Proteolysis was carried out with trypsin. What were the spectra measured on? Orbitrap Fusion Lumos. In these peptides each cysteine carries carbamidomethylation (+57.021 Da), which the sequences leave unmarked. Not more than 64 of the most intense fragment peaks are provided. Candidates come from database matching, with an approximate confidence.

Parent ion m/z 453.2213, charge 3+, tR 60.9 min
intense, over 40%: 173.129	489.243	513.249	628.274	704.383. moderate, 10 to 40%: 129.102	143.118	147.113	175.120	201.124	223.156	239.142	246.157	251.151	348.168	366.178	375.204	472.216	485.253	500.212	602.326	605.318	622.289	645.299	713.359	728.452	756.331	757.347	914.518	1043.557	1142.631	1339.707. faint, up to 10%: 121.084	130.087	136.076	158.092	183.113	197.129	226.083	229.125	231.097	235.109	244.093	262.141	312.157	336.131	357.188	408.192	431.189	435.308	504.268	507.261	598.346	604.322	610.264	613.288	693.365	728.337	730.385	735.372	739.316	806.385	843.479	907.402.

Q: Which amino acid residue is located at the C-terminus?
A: R (arginine).

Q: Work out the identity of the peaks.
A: 175.120 is y1 +R | 246.157 is y2 +A | 375.204 is y3 +E | 489.243 is y4 +N | 602.326 is y5 +L | 730.385 is y6 +Q | 251.151 is b2 +HL | 366.178 is b3 +D | 513.249 is b4 +F | 628.274 is b5 +D | 756.331 is b6 +Q | 158.092 is y1-NH3 | 357.188 is y3-H2O | 472.216 is y4-NH3 | 713.359 is y6-NH3 | 348.168 is b3-H2O | 610.264 is b5-H2O | 223.156 is a2 | 485.253 is a4 | 728.337 is a6 | 244.093 is internal-DQ

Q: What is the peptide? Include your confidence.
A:
* HLDFDQLNEAR	near certain

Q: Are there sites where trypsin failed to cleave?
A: Count: 0.

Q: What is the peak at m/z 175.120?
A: The peak at m/z 175.120 is the ion y1, which here means the last residue (R), charge 1+.